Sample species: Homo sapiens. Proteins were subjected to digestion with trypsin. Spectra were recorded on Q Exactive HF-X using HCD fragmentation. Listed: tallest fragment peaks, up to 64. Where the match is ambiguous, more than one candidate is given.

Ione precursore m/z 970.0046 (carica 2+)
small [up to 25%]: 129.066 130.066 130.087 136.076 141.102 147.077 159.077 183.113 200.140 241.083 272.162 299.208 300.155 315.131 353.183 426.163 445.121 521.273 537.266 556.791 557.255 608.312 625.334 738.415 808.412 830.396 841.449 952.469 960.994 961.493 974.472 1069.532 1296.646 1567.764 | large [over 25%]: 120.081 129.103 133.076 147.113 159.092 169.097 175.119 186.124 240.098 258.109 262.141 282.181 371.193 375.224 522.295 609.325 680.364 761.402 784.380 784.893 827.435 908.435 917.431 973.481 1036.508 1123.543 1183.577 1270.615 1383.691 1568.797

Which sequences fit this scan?
EQIK(cam)SLNNQFASFIDK
Assignment confidence: 90%

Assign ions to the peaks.
120.081 [imm. F]; 129.103 [y1-H2O]; 130.087 [y1-NH3]; 147.113 [y1]; 159.077 [int. AS]; 240.098 [b2-H2O]; 241.083 [b2-NH3]; 258.109 [b2]; 262.141 [y2]; 299.208 [int. IK(cam)]; 353.183 [b3-H2O]; 371.193 [b3]; 375.224 [y3]; 522.295 [y4]; 556.791 [b9++]; 609.325 [y5]; 625.334 [b5-H2O]; 680.364 [y6]; 738.415 [b6-H2O]; 827.435 [y7]; 841.449 [y14++]; 960.994 [p-H2O++]; 961.493 [p-NH3++]; 1069.532 [y9]; 1183.577 [y10]; 1383.691 [y12]; 1568.797 [y13]